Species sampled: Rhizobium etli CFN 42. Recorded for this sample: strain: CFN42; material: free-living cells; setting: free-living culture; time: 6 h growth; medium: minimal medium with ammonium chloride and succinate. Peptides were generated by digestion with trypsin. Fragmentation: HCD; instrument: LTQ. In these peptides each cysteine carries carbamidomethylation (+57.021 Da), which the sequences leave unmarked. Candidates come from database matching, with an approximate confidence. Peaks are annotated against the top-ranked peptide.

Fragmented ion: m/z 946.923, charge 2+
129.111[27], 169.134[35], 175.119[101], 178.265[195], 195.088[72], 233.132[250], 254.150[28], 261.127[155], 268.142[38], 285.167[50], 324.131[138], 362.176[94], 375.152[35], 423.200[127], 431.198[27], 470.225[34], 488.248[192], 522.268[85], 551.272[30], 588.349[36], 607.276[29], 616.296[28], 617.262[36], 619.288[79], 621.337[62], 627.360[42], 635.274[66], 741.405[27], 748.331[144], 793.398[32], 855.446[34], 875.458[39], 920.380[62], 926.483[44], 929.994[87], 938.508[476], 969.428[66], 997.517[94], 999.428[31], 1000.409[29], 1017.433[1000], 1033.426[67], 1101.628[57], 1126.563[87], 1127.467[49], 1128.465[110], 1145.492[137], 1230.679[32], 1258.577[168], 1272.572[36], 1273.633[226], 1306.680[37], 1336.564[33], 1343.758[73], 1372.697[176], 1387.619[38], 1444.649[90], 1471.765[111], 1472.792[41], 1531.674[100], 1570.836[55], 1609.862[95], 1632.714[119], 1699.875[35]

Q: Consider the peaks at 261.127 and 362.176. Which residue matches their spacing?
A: The peaks are 101.049 apart, matching threonine (T) with residue mass 101.048.

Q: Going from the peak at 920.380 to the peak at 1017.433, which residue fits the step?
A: The distance between the peaks is 97.053, which fits the residue mass of proline (P), 97.053.

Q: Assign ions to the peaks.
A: 175.119 y1 +R; 488.248 y4 +PSE; 619.288 y5 +M; 748.331 y6 +E; 920.380 y8 +GD; 1017.433 y9 +P; 1258.577 y11 +LQ; 1387.619 y12 +E; 1444.649 y13 +G; 1531.674 y14 +S; 1632.714 y15 +T; 261.127 b2 +M[Oxidation]I; 362.176 b3 +T; 635.274 b6 +SGE; 999.428 y9-H2O; 1000.409 y9-NH3; 431.198 b4-H2O; 617.262 b6-H2O; 233.132 a2; 607.276 a6; 375.152 internal TSGE

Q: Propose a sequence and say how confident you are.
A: M[Oxidation]ITSGELQPGDEMPSER
ID confidence: almost certain
Probable co-eluting peptide: QRHEIELIASENIVSR, 2+, precursor 947.51. Ions: 285.167 b2; 551.272 b4; 588.349 y5; 793.398 b6; 875.458 y8; 1101.628 y10; 1230.679 y11; 1306.680 b11; 1343.758 y12; 1472.792 y13; 1609.862 y14